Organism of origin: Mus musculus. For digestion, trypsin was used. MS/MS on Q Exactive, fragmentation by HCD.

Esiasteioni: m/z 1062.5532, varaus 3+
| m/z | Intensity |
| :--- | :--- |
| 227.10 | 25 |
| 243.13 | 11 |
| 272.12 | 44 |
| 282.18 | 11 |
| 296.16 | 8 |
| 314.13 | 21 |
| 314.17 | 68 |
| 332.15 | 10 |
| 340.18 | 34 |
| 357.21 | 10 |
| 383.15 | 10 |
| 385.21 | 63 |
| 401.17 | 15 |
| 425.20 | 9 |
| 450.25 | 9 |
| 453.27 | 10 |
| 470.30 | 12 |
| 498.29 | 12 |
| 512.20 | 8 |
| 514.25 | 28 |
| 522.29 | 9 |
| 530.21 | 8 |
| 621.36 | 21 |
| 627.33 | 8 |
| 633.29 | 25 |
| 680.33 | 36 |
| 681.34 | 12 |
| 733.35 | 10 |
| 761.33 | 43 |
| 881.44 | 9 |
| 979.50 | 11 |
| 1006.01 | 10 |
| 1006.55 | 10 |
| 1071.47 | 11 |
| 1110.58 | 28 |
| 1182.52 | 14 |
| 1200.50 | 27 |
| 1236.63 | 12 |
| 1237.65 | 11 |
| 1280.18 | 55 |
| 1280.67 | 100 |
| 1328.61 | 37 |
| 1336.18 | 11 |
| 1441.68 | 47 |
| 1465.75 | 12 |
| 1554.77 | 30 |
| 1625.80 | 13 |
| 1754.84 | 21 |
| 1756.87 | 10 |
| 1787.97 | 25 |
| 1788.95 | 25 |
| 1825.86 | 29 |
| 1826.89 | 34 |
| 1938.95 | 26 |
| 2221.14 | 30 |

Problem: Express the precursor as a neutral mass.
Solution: Mass (neutral) 3184.638 Da, computed as (m/z − 1.00728) × 3.

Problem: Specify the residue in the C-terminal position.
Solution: Arginine, written R.

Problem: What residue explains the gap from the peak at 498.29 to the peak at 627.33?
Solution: Observed difference: 129.04. Matching residue: glutamate (E). Residue mass: 129.04.

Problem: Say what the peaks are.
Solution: y3 450.25, y5 680.33, y8 1071.47, y9 1200.50, y10 1328.61, y11 1441.68, y12 1554.77, y13 1625.80, y14 1754.84, y15 1825.86, y16 1938.95, y19 2+ 1110.58, y22 2+ 1280.18, b3 314.17, b4 385.21, b5 498.29, b6 627.33, y9-H2O 1182.52, y23-NH3 2+ 1336.18, b3-H2O 296.16, a4 357.21, a5 470.30, internal-EP 227.10, internal-LE 243.13, internal-AEA 272.12, internal-PLA 282.18, internal-LEP 340.18, internal-ELPL 453.27, internal-PELPLA 621.36

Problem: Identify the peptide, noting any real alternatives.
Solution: LAEALEPELPLALAEAILKEEFDTEFQR (90%)

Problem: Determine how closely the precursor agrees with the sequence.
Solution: The calculated m/z is 1062.5587, so the error is -5.2 ppm.